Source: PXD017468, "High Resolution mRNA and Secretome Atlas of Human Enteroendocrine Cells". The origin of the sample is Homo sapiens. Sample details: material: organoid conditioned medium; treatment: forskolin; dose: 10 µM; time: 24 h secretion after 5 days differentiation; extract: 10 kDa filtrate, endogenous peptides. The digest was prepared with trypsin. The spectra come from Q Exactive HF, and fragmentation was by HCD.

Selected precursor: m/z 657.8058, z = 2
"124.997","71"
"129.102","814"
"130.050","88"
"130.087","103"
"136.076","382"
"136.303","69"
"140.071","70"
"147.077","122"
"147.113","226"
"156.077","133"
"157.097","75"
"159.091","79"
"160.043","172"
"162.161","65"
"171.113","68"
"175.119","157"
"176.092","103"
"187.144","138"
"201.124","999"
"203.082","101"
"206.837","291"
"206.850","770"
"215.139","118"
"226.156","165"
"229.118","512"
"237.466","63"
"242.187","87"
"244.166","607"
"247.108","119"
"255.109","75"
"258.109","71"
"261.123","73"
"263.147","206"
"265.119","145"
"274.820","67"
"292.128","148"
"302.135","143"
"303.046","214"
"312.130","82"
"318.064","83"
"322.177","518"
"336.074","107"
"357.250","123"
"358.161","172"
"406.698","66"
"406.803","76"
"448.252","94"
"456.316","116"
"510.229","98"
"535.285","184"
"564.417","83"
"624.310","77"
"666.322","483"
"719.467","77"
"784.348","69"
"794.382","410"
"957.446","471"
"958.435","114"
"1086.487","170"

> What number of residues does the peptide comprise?
It contains 11 residues.

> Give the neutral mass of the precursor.
M = (m/z − 1.00728) × 2 = 1313.597 Da.

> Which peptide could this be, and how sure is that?
DLEYQMSTTAR
Certainty: near certain, 99%

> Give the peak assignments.
136.076: imm(Y)
175.119: y1+
201.124: a2+
229.118: b2+
358.161: b3+
448.252: y4+
535.285: y5+
666.322: y6+
794.382: y7+
957.446: y8+
1086.487: y9+

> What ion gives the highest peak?
You are looking at a2+ at m/z 201.124, which corresponds to the first 2 residues (DL), charge 1+, minus CO.

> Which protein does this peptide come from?
Junction plakoglobin (JUP, P14923), residues 71 to 81.

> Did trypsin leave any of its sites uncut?
No site was missed.